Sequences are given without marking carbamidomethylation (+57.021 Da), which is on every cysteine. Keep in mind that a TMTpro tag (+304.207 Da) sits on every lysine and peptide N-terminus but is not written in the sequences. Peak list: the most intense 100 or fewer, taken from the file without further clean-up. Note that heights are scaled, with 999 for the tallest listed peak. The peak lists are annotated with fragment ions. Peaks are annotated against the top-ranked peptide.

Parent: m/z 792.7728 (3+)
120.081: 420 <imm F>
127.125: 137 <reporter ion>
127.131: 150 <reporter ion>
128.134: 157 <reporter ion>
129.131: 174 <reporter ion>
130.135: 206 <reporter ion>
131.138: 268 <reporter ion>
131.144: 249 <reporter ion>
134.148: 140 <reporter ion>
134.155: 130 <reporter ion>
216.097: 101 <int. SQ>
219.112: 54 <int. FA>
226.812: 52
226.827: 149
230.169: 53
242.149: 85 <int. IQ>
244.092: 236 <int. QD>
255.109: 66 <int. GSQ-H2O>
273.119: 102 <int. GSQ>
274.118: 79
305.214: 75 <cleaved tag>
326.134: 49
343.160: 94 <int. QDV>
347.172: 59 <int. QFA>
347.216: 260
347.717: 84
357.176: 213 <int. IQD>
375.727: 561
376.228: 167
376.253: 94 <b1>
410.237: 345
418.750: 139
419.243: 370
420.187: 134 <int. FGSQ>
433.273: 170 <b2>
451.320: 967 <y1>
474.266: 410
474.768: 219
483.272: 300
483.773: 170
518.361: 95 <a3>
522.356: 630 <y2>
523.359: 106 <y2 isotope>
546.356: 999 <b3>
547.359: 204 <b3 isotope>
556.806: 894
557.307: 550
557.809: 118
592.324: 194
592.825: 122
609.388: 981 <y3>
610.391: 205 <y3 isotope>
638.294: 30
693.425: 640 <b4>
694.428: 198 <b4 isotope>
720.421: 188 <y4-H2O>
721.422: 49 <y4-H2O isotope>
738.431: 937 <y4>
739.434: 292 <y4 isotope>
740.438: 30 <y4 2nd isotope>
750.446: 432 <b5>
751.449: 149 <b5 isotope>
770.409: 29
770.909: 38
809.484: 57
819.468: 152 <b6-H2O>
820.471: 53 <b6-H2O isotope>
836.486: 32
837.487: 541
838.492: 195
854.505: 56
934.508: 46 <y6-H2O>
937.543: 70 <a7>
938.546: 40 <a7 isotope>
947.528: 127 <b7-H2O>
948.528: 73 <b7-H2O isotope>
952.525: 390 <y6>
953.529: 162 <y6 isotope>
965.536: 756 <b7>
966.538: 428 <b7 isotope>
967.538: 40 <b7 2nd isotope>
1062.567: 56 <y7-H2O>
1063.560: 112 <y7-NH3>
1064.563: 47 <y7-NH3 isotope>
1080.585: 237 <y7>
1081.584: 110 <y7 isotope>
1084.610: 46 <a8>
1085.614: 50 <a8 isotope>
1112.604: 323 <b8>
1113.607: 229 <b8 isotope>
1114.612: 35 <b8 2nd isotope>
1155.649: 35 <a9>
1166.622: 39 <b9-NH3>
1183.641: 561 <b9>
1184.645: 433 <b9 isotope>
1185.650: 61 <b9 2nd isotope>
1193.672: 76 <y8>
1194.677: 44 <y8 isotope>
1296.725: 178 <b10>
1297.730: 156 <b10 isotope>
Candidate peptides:
- AGIFGSQFAIQDVESAK (prob. 0.99)
PTMs: only the fixed ones; Elemental formula: C95[13C]14H172N22[15N]4O32; Precursor mass error: -0.7 ppm; Share of listed intensity explained: 72%; Protein: Uncharacterized protein (Bd2436, Q6MKF8); Organism: Bdellovibrio bacteriovorus; Measured neutral mass: 2375.297 Da; Residues the ladder does not order: S6-Q7, D12-V13

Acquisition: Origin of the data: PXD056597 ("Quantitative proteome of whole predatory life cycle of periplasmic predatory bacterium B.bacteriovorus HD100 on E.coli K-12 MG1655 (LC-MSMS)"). The sample is from Bdellovibrio bacteriovorus HD100. Experimental condition: strain: HD100 and K-12 MG1655; material: cell pellet; genotype: wild type; medium: Ca/HEPES buffer. The peptides come from proteins digested with trypsin. Spectra from Orbitrap Fusion Lumos.